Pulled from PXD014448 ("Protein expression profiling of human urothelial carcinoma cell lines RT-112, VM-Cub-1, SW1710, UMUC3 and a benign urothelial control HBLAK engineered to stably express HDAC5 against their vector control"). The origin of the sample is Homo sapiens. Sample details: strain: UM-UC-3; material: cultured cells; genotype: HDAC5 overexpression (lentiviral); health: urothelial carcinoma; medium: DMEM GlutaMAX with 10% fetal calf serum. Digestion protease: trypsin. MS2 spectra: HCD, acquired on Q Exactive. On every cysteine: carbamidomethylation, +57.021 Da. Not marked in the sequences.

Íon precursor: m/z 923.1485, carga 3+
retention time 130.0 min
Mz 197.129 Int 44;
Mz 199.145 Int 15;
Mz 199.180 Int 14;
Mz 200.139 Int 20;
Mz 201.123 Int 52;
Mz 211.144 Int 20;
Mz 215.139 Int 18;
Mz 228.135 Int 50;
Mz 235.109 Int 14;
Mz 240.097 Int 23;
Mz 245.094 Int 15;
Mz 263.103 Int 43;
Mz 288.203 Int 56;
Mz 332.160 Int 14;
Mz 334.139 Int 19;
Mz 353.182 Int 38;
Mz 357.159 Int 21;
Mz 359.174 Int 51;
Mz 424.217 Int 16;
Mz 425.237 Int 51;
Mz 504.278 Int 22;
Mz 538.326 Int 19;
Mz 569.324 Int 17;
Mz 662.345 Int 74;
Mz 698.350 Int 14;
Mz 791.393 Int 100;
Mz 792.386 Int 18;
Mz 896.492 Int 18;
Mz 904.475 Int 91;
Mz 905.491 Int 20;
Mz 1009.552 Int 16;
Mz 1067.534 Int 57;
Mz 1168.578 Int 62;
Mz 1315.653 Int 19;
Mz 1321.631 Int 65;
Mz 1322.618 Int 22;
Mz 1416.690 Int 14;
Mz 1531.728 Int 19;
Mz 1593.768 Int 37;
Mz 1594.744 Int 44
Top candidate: VVCPVIDIINLDTFTYIESASELR [99%]
Intensity explained: 60%
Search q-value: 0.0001
Protein match: Polypeptide N-acetylgalactosaminyltransferase 14 (GALNT14, Q96FL9)
Organism: Homo sapiens
Residues the ladder does not order: P4-I8, I9-L11, S19-A20, S21-E22, L23-R24
Labelled peaks:
Mz 197.129 Int 44 (int PV);
Mz 199.145 Int 15 (b(2));
Mz 199.180 Int 14 (?);
Mz 200.139 Int 20 (int IN-CO);
Mz 201.123 Int 52 (?);
Mz 211.144 Int 20 (?);
Mz 215.139 Int 18 (?);
Mz 228.135 Int 50 (int IN);
Mz 235.109 Int 14 (?);
Mz 240.097 Int 23 (?);
Mz 245.094 Int 15 (?);
Mz 263.103 Int 43 (?);
Mz 288.203 Int 56 (y(2));
Mz 332.160 Int 14 (?);
Mz 334.139 Int 19 (?);
Mz 353.182 Int 38 (?);
Mz 357.159 Int 21 (int VCP);
Mz 359.174 Int 51 (b(3));
Mz 424.217 Int 16 (?);
Mz 425.237 Int 51 (int PVID);
Mz 504.278 Int 22 (y(4));
Mz 538.326 Int 19 (int PVIDI);
Mz 569.324 Int 17 (?);
Mz 662.345 Int 74 (y(6));
Mz 698.350 Int 14 (?);
Mz 791.393 Int 100 (y(7));
Mz 792.386 Int 18 (?);
Mz 896.492 Int 18 (b(8));
Mz 904.475 Int 91 (y(8));
Mz 905.491 Int 20 (?);
Mz 1009.552 Int 16 (?);
Mz 1067.534 Int 57 (y(9));
Mz 1168.578 Int 62 (y(10));
Mz 1315.653 Int 19 (y(11));
Mz 1321.631 Int 65 (?);
Mz 1322.618 Int 22 (?);
Mz 1416.690 Int 14 (y(12));
Mz 1531.728 Int 19 (y(13));
Mz 1593.768 Int 37 (?);
Mz 1594.744 Int 44 (?)